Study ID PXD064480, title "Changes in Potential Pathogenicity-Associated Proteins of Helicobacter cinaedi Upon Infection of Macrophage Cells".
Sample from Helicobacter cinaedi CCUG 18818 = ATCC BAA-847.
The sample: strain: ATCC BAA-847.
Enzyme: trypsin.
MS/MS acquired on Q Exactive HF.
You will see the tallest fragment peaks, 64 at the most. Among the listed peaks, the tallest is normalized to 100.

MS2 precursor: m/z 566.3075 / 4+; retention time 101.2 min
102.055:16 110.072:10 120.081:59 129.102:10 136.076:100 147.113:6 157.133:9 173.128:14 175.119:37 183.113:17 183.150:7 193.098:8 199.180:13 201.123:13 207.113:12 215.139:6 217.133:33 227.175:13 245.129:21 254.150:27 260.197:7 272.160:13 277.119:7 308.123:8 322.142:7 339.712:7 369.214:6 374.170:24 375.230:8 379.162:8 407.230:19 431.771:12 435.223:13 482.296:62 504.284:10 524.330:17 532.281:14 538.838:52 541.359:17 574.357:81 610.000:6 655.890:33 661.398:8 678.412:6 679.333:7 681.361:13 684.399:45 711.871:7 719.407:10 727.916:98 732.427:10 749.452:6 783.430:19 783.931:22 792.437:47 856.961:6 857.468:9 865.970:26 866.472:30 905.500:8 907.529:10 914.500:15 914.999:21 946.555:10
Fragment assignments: 175.119 [y1+]; 541.359 [y4+]; 678.412 [y5+]; 339.712 [y5++]; 749.452 [y6+]; 375.230 [y6++]; 431.771 [y7++]; 482.296 [y8++]; 538.838 [y9++]; 574.357 [y10++]; 655.890 [y11++]; 684.399 [y12++]; 727.916 [y13++]; 792.437 [y14++]; 865.970 [y15++]; 914.500 [y16++]; 610.000 [y16+++]; 201.123 [b2+]; 272.160 [b3+]; 435.223 [b4+]; 532.281 [b5+]; 524.330 [y4-NH3+]; 732.427 [y6-NH3+]; 946.555 [y8-NH3+]; 719.407 [y13-NH3++]; 783.430 [y14-H2O++]; 783.931 [y14-NH3++]; 856.961 [y15-H2O++]; 905.500 [y16-H2O++]; 183.113 [b2-H2O+]; 254.150 [b3-H2O+]; 173.128 [a2+]; 407.230 [a4+]; 504.284 [a5+]; 215.139 [int IT]; 217.133 [int PF-CO]; 245.129 [int PF]; 277.119 [int FE]; 308.123 [int SGY]; 322.142 [int SAY]; 374.170 [int PFE]; 379.162 [int SGYA]; 102.055 [Imm-E]; 110.072 [Imm-H]; 120.081 [Imm-F]; 136.076 [Imm-Y]; 857.468 [y15-H2O++ isotope]; 866.472 [y15++ isotope]; 914.999 [y16++ isotope]
Potential peptides:
1. ISAYPFESGYAITLAHPLRR	99%
Mods: none
Chemical formula: C105H160N28O28
Cleavages seen: 16 of 19
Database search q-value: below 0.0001
Protein's organism: Helicobacter cinaedi
Order not fixed by the main ion series: I1-S2, P17-R19